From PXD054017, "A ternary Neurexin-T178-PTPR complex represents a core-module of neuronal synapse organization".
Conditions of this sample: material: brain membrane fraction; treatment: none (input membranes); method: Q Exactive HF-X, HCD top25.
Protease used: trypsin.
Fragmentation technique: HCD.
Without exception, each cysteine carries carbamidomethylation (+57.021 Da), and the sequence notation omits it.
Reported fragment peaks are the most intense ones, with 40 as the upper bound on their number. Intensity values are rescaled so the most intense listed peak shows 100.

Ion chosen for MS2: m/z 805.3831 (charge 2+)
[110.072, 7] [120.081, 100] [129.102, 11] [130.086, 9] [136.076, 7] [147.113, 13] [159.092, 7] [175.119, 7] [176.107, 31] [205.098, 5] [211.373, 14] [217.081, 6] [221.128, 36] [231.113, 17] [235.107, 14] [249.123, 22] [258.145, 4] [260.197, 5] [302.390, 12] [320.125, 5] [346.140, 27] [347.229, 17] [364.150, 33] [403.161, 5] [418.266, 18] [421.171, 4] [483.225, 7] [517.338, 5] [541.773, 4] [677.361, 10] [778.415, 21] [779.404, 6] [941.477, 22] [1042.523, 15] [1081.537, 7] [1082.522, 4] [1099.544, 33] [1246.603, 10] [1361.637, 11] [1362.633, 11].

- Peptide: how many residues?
  The peptide has 14 residues.

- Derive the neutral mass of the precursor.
  1608.752 Da, which is the difference m/z − 1.00728 multiplied by 2.

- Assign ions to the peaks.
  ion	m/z
y1 +K	147.113
y2 +L	260.197
y3 +S	347.229
y4 +A	418.266
y5 +V	517.338
y6 +C	677.361
y7 +T	778.415
y8 +Y	941.477
y9 +T	1042.523
y10 +G	1099.544
y11 +F	1246.603
y12 +D	1361.637
b2 +FT	249.123
b3 +D	364.150
y1-18	129.102
y1-17	130.086
y10-18	1081.537
y10-17	1082.522
b2-18	231.113
b3-18	346.140
a2	221.128
int(FG)	205.098
int(TD)	217.081
int(VAS)	258.145
int(DFG)	320.125
int(TDFG)	421.171
immonium F	120.081
immonium Y	136.076
y12+i	1362.633

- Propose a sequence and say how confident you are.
  * FTDFGTYTCVASLK | 99%